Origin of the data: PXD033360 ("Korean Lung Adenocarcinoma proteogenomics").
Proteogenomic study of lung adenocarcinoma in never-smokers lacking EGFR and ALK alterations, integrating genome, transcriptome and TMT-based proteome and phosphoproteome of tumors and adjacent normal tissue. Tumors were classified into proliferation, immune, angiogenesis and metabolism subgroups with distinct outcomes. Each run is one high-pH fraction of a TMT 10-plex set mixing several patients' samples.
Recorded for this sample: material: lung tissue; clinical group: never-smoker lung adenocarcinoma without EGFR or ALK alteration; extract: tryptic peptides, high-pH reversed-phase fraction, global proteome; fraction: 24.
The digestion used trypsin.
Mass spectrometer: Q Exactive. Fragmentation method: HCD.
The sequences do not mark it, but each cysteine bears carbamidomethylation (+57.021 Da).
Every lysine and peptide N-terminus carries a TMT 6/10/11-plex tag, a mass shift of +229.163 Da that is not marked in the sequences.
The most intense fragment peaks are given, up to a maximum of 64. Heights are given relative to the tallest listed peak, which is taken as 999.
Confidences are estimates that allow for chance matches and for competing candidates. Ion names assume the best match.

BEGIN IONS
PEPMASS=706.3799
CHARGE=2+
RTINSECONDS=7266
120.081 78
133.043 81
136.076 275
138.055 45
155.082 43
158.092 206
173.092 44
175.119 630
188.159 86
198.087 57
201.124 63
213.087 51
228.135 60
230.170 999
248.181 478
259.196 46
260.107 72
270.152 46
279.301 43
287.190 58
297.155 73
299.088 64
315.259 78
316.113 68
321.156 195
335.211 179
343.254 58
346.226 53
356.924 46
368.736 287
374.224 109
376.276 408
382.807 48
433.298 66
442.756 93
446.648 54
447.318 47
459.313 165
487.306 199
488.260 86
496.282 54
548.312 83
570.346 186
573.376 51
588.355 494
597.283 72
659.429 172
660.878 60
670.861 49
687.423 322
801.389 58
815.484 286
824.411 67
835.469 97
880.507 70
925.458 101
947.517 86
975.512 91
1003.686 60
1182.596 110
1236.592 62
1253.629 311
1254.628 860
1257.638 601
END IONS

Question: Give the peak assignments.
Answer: immonium C(cam) = 133.043 | immonium Y = 136.076 | y1-NH3 = 158.092 | y1 = 175.119 | tag ion = 230.170 | a1 = 259.196 | b1 = 287.190 | y2-NH3 = 321.156 | a2 = 346.226 | b2 = 374.224 | a3 = 459.313 | b3 = 487.306 | b4-H2O = 570.346 | b4 = 588.355 | y4 = 597.283 | a5 = 659.429 | b5 = 687.423 | b6 = 815.484 | y6 = 824.411 | y7 = 925.458 | a7 = 947.517 | b7 = 975.512

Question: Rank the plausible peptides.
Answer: GSLTVQCVYR
Probability correct: 0.99
Other contenders: none found

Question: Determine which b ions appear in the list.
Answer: b1, b2, b3, b4, b5, b6 and b7.

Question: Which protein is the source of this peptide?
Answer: CMRF35-like molecule 1 (CD300LF, Q8TDQ1), residues 34 to 43.

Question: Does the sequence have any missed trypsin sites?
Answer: None were missed.